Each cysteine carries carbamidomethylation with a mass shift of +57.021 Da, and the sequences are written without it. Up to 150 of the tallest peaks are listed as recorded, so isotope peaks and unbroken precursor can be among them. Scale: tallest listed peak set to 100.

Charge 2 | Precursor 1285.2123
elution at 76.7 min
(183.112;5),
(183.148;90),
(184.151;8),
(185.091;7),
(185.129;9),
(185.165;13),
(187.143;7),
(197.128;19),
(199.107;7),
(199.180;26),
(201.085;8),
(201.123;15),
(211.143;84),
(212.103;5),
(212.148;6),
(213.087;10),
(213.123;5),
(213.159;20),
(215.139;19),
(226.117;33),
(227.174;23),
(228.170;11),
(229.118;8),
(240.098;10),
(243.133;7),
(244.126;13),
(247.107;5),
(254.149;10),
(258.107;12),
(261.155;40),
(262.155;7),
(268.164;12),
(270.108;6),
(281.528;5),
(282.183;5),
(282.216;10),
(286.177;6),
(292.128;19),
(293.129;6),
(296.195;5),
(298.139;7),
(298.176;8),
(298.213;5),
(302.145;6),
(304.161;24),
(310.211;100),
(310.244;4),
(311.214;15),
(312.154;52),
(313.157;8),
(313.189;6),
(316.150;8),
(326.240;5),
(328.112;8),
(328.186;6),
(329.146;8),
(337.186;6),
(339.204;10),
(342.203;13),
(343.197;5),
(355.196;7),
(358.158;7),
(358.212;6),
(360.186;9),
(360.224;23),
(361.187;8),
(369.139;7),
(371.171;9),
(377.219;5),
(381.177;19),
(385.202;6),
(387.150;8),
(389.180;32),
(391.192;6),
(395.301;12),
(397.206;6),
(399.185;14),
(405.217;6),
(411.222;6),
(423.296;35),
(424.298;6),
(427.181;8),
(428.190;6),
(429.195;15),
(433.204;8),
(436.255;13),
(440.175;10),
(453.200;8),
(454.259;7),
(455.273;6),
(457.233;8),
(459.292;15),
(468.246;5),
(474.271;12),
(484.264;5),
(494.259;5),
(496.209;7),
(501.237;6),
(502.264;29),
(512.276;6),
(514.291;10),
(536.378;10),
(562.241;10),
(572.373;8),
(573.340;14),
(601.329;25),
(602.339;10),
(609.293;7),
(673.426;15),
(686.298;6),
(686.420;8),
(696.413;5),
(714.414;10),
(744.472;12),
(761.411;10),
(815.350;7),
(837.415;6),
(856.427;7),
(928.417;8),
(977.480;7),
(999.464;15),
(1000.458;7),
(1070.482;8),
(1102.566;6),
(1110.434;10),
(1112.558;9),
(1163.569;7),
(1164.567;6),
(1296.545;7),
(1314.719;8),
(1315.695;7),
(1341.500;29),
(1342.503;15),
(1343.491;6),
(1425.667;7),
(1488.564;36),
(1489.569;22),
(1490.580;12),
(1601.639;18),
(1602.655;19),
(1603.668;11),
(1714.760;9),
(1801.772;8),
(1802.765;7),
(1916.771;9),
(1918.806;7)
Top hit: SGFPIVIIAEDIEQEALATLVVNK 0.99
PTMs: none; Formula: C117H193N27O37; Monoisotopic mass: 2568.4051 Da; Precursor mass error: +1.9 ppm; Explained intensity: 16%; Cleavages seen: 11 of 23; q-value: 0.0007; Order not fixed by the main ion series: S1-F3, I8-I12, E13-A18, N23-K24
Fragment ions:
244.126,y2-NH3
261.155,y2
292.128,b3
293.129,b3 M+1
343.197,y3-NH3
360.224,y3
361.187,a4
371.171,b4-H2O
389.180,b4
459.292,y4
474.271,a5
502.264,b5
572.373,y5
573.340,a6
601.329,b6
673.426,y6
686.420,a7
696.413,b7-H2O
714.414,b7
1314.719,y12

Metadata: Proteolysis was carried out with trypsin. Peptides were fragmented with HCD.